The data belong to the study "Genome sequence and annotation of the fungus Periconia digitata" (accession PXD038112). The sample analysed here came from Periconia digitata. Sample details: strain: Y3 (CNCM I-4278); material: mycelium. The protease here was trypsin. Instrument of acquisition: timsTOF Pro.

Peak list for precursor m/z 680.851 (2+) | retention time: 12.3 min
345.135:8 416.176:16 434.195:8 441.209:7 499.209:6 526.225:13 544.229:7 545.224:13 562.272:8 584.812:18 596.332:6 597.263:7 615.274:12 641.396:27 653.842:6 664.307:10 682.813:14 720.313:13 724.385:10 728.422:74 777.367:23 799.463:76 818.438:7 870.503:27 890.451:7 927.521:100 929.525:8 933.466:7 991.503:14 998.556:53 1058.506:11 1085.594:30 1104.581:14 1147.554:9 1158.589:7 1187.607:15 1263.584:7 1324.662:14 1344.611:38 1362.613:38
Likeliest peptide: SSTSAGAASPQIVGK
Reliability: firm, 99%
Modifications: none
Calculated monoisotopic mass: 1359.6994 Da
Intensity explained: 60%
Bonds covered: 8 of 14
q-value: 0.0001
Protein: SH3 domain signaling protein (PDIGIT_LOCUS10426, A0A9W4UJW2)
Precursor neutral mass: 1359.687 Da
Peptide ends: one end was not made by the enzyme
Fragment assignments: 927.521 y(10) | 799.463 y(8) | 728.422 y(7) | 998.556 y(11) | 1085.594 y(12) | 870.503 y(9) | 641.396 y(6) | 584.812 y(13)-H2O^2+ | 416.176 b(5)-H2O | 720.313 b(9) | 615.274 b(8)-H2O | 1058.506 b(12) | 345.135 b(4)-H2O | 544.229 b(7)-H2O